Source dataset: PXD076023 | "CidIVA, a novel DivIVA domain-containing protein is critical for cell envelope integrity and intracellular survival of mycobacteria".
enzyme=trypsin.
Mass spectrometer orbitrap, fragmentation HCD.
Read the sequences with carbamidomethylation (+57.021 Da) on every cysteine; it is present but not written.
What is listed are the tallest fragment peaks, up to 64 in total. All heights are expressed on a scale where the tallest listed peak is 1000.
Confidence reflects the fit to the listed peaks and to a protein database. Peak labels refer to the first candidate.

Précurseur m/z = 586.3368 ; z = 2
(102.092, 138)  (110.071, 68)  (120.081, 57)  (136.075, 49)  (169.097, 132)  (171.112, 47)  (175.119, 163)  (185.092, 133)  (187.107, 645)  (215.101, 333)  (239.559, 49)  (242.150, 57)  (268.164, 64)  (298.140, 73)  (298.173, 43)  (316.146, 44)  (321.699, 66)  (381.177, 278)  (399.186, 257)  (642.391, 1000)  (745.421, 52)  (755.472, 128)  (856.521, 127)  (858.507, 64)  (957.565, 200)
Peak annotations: 175.119 y1 | 642.391 y6 | 321.699 y6^2 | 755.472 y7 | 856.521 y8 | 957.565 y9 | 215.101 b2 | 316.146 b3 | 298.140 b3-H2O | 399.186 b4-H2O | 187.107 a2 | 169.097 PA internal | 171.112 AV internal | 268.164 PAV internal
Leading candidate: DVTTLPAVISR (very strong)
Chemical formula: C51H90N14O17
Monoisotopic mass: 1170.6608 Da
Intensity explained: 77%
Cleavages seen: 5 of 10
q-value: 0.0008
Precursor neutral mass: 1170.659 Da